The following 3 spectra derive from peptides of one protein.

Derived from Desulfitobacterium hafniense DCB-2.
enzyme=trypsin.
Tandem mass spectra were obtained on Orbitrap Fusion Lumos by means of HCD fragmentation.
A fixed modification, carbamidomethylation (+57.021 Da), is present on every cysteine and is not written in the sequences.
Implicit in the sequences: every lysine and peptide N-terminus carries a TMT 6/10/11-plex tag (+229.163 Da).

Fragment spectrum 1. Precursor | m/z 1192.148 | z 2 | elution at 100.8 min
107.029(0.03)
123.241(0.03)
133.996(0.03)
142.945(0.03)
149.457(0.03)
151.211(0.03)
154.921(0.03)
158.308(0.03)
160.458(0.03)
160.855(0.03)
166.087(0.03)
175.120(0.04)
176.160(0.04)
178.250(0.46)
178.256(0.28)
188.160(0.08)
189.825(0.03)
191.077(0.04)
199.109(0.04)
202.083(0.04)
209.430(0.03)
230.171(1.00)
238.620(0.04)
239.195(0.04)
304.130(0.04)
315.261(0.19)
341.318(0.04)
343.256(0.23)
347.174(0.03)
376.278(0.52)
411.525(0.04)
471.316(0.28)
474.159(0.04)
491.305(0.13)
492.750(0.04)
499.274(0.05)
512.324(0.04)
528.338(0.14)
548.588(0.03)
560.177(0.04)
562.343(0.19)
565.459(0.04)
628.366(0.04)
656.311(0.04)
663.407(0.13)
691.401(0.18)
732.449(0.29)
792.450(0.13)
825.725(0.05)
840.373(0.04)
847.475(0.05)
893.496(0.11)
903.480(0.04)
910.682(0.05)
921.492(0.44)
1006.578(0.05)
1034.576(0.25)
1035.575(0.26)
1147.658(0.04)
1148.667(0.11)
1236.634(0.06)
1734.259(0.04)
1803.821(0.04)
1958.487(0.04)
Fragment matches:
- y1 +K, 376.278
- y2 +D, 491.305
- y3 +A, 562.343
- y5 +GI, 732.449
- y6 +D, 847.475
- y10, 1236.634
- b1 +I, 343.256
- b2 +Q, 471.316
- b3 +G, 528.338
- b4 +Y, 691.401
- b5 +T, 792.450
- b6 +E, 921.492
- b7 +I, 1034.576
- b8 +I, 1147.658
- b6-H2O, 903.480
- a1, 315.261
- a4, 663.407
- a6, 893.496
- a7, 1006.578
- int(SN), 202.083
- whole tag, 230.171
- b7 13C, 1035.575
Best candidate: IQGYTEIISNSTDGIADK
Estimated probability: 99%
Runners-up: -

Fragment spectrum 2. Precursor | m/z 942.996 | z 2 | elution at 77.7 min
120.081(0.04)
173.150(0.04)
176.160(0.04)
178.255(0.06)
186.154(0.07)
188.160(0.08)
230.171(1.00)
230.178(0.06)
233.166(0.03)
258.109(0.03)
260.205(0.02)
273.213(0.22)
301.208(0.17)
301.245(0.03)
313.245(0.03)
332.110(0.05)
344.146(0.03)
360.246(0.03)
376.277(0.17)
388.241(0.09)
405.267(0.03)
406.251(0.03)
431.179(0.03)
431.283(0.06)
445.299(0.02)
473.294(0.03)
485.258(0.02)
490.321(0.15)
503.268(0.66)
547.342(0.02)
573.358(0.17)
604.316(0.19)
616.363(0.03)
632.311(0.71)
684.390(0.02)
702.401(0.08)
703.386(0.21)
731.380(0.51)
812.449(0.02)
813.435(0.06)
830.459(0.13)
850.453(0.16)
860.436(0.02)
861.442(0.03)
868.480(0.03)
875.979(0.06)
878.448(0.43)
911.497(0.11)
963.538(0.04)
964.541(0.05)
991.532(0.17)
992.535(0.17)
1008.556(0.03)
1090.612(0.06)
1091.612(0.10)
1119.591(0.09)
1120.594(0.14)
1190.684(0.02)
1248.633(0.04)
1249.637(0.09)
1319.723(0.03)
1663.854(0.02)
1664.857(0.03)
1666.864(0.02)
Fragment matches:
- y1 +K, 376.277
- y2 +N, 490.321
- b1 +A, 301.208
- b2 +S, 388.241
- b3 +D, 503.268
- b4 +E, 632.311
- b5 +V, 731.380
- b6 +F, 878.448
- b7 +I, 991.532
- b8 +Q, 1119.591
- b9 +E, 1248.633
- y2-NH3, 473.294
- y3-CH4SO, 573.358
- y4-CH4SO, 702.401
- y5-CH4SO, 830.459
- y7-CH4SO, 1090.612
- b3-H2O, 485.258
- b6-H2O, 860.436
- a1, 273.213
- a2, 360.246
- a4, 604.316
- a5, 703.386
- a6, 850.453
- a7, 963.538
- int(QE), 258.109
- int(SDE), 332.110
- int(DEV), 344.146
- int(SDEV), 431.179
- imm F, 120.081
- whole tag, 230.171
- a7 13C, 964.541
- b7 13C, 992.535
Best candidate: ASDEVFIQEM(+15.99)NK
Estimated probability: 99%
Runners-up: -

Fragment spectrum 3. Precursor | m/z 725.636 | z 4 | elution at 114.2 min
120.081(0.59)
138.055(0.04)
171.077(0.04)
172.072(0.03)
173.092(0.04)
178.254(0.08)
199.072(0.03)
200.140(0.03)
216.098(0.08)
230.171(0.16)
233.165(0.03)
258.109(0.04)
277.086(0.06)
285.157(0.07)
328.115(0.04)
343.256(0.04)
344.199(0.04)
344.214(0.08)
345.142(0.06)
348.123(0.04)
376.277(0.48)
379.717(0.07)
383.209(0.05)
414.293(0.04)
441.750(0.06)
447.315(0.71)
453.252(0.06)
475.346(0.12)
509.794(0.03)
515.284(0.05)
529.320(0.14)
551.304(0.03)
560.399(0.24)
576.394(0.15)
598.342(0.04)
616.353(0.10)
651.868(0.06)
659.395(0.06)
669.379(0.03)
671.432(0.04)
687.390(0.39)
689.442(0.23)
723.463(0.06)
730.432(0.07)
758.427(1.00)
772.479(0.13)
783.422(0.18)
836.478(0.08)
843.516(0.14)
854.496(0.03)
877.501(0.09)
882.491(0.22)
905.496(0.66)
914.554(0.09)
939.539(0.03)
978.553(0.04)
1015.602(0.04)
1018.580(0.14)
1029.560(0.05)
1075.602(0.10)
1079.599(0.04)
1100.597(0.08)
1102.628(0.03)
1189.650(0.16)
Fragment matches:
- y1 +K, 376.277
- y2 +A, 447.315
- y3 +I, 560.399
- y4 +E, 689.442
- y5 +M(+15.99), 836.478
- y7 +AA, 978.553
- y8 +T, 1079.599
- b1 +L, 343.256
- b2 +A, 414.293
- b3 +D, 529.320
- b4 +S, 616.353
- b5 +A, 687.390
- b6 +A, 758.427
- b7 +F, 905.496
- b8 +L, 1018.580
- b9 +G, 1075.602
- b10 +N, 1189.650
- y4-H2O, 671.432
- y5-CH4SO, 772.479
- y6-CH4SO, 843.516
- y7-CH4SO, 914.554
- y8-CH4SO, 1015.602
- y9-CH4SO, 1102.628
- b4-H2O, 598.342
- b5-H2O, 669.379
- a5, 659.395
- a6, 730.432
- a7, 877.501
- int(GN), 172.072
- int(TA), 173.092
- int(SQ), 216.098
- int(QE), 258.109
- int(M(+15.99)E), 277.086
- int(LGN), 285.157
- int(SQE), 345.142
- int(AM(+15.99)E), 348.123
- imm F, 120.081
- whole tag, 230.171
Best candidate: LADSAAFLGNISQESSTAAM(+15.99)EIAK
Estimated probability: 99%
Runners-up: -
Apparently also in the isolation window: NPPSTGVFALESVTATSADTFTVK [z=4] - y2 475.346, y3 576.394, y4 723.463, b6 783.422, b7 882.491, y6 939.539, b8 1029.560, b9 1100.597

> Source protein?
Methyl-accepting chemotaxis sensory transducer (Dhaf_0283, B8G0T2).

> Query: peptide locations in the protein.
ASDEVFIQEMNK (95-106), LADSAAFLGNISQESSTAAMEIAK (244-267), IQGYTEIISNSTDGIADK (461-478).

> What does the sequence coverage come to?
10%, that is 54 of 541 residues.